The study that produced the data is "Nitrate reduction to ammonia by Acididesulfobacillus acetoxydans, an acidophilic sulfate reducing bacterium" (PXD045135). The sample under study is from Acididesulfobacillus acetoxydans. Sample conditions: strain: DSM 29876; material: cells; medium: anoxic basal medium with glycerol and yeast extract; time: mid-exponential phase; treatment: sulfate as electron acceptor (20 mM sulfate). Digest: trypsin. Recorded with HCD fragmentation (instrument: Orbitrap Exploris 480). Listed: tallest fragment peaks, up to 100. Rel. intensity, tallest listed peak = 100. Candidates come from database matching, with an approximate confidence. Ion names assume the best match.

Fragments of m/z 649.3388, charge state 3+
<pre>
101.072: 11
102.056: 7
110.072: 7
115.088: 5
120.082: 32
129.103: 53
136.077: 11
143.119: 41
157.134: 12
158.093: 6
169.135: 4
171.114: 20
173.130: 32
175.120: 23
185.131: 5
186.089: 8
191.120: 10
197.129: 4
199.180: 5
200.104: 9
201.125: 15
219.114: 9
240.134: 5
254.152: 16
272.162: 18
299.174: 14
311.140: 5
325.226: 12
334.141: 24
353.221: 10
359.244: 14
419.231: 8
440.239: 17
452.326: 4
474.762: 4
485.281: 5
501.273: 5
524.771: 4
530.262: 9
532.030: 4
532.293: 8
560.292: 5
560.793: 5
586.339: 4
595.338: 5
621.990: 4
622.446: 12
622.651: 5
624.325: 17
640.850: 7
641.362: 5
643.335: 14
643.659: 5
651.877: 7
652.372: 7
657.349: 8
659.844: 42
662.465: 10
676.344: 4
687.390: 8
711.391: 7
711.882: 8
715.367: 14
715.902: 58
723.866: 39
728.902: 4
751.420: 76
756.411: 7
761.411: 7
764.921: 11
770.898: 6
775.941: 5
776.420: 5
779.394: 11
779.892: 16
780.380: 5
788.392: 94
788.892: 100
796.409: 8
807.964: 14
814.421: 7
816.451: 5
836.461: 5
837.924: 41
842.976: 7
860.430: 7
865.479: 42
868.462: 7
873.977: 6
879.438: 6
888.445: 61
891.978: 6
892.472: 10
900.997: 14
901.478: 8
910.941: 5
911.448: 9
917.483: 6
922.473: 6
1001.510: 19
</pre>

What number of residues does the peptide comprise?
17 residues long.

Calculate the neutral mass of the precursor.
With 1.00728 as the proton mass, (m/z − 1.00728) × 3 = 1944.995 Da.

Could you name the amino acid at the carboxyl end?
Arginine [R].

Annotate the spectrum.
immonium Q	101.072
immonium E	102.056
a2	143.119
y1-NH3	158.093
b2	171.114
y1	175.120
b3-H2O	254.152
b3	272.162
b4-H2O	353.221
y3	359.244
y8²⁺	524.771
y9²⁺	560.292
y9²⁺ iso1	560.793
y10²⁺	624.325
prec-H2O³⁺	643.335
prec-NH3³⁺	643.659
y11²⁺	659.844
y12-NH3²⁺	715.367
y12²⁺	723.866
y13-H2O²⁺	779.394
y13-H2O²⁺ iso1	779.892
y13²⁺	788.392
y13²⁺ iso1	788.892
y6	816.451
y14²⁺	837.924
y15-H2O²⁺	879.438
y15²⁺	888.445
y7	917.483

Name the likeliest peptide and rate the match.
#1 GLTVEQAQAMTRWDLAR (confidence 99%)